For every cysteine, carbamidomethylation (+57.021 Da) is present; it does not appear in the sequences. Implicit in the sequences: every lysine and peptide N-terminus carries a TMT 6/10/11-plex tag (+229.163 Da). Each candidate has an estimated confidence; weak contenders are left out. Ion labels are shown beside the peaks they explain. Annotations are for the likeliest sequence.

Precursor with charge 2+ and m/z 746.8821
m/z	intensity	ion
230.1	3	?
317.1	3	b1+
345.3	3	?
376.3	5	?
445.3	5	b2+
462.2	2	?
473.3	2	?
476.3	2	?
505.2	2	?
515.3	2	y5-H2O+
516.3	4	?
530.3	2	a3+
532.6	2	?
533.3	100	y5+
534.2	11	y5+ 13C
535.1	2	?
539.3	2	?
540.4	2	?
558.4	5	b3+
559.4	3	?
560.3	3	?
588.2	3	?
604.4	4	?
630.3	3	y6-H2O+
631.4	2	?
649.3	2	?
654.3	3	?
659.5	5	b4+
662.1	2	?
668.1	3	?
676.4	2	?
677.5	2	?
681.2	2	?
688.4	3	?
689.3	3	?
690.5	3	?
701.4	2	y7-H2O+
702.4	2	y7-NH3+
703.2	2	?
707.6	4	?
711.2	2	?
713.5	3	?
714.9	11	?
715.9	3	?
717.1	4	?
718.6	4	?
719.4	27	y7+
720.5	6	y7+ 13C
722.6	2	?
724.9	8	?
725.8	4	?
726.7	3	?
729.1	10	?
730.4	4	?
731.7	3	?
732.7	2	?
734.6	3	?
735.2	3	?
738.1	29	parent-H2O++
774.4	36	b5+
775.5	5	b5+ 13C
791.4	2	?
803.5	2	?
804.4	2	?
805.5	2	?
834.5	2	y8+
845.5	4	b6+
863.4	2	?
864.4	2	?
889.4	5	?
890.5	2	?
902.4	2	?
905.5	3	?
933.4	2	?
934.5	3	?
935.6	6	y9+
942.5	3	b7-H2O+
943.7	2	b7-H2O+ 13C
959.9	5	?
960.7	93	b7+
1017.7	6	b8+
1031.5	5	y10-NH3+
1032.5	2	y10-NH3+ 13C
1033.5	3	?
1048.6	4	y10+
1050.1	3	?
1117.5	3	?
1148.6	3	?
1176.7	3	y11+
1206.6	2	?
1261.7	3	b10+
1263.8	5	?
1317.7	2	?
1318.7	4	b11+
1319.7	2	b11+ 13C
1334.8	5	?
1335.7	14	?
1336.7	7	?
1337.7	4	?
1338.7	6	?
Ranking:
  SQLTDADGPFGR, near certain
Formula: C61[13C]4H102N17[15N]O22
Calculated mass: 1491.7521 Da
Error: -1.6 ppm
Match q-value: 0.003
Species: Homo sapiens
Neutral mass: 1491.750 Da
Peptide ends: one end was not made by the enzyme

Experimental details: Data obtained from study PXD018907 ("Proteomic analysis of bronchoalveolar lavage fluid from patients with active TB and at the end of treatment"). Taxon: Homo sapiens. Sample details: material: bronchoalveolar lavage fluid supernatant; mixed groups: active TB pretreatment and end of treatment in one TMT set; extract: albumin and IgG depleted, C18 StageTip fractionated peptides; fraction: fraction 2. Proteolysis: trypsin. Instrument used: Orbitrap Fusion Lumos. Fragmentation used: CID. Expect fragment mass errors of up to 0.5 m/z.